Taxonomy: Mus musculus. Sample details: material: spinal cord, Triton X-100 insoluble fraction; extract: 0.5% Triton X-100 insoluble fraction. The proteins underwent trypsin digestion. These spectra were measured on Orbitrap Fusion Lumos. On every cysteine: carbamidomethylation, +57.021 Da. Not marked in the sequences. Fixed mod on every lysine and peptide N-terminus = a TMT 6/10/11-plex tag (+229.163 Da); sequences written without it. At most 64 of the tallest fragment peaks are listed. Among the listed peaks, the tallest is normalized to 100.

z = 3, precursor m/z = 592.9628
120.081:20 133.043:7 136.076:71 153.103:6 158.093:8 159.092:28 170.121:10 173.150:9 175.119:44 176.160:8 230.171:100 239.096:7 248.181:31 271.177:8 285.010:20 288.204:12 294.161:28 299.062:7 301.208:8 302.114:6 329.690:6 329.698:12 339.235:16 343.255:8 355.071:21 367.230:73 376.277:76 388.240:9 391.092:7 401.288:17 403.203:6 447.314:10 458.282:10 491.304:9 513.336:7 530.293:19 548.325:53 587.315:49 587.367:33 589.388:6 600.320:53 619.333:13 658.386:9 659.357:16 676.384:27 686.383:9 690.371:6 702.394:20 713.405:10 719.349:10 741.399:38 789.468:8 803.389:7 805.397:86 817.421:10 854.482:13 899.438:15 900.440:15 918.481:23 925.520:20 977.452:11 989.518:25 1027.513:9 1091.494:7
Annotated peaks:
y1 +R	175.119
y2 +L	288.204
y3 +L	401.288
y4 +W	587.367
y5 +D	702.394
y6 +D	817.421
y7 +C	977.452
y8 +N	1091.494
b1 +H	367.230
b2 +Y	530.293
b3 +G	587.315
b3²⁺	294.161
b4 +V	686.383
y1-NH3	158.093
y2-NH3	271.177
a1	339.235
a4	658.386
internal-CDD	391.092
C(cam) immonium	133.043
Y immonium	136.076
W immonium	159.092
tag ion	230.171
Call: HYGVNCDDWLLR (99%)
Theoretical neutral mass: 1775.8616 Da; Matched intensity: 43%; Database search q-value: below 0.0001; Protein's organism: Mus musculus